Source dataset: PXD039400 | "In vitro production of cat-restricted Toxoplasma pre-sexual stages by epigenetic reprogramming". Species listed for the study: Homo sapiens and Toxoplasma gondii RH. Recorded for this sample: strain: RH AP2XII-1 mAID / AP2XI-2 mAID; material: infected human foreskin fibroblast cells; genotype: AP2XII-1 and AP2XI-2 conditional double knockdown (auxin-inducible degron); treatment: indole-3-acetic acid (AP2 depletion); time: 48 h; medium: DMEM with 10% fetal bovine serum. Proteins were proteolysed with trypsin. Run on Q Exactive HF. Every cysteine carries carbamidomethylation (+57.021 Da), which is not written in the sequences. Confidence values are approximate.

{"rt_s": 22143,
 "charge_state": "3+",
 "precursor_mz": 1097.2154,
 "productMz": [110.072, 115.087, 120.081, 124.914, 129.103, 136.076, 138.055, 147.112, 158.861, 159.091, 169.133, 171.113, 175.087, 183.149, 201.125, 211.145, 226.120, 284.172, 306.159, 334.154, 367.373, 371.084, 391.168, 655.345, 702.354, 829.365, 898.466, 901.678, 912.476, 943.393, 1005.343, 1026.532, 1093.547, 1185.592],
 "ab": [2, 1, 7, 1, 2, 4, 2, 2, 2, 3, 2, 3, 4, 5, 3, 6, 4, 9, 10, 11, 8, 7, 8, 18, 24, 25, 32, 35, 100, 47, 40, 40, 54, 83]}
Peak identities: y_1 147.112, y_2 284.172, y_5 655.345, y_8 912.476, y_10 1185.592, b_2 334.154, b_6 702.354, y_1-H2O 129.103, a_2 306.159, internal IG 171.113, internal PI-CO 183.149, internal PI 211.145, H immonium 110.072, F immonium 120.081, W immonium 159.091
First choice: FWGTPIPLWTSEDFSQIVCIGSLEELHK
Assignment confidence: 90%
Formula: C153H225N35O44S
Calculated monoisotopic mass: 3288.6165 Da
Backbone bonds with an ion: 7 of 27
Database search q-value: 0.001
Neutral mass: 3288.624 Da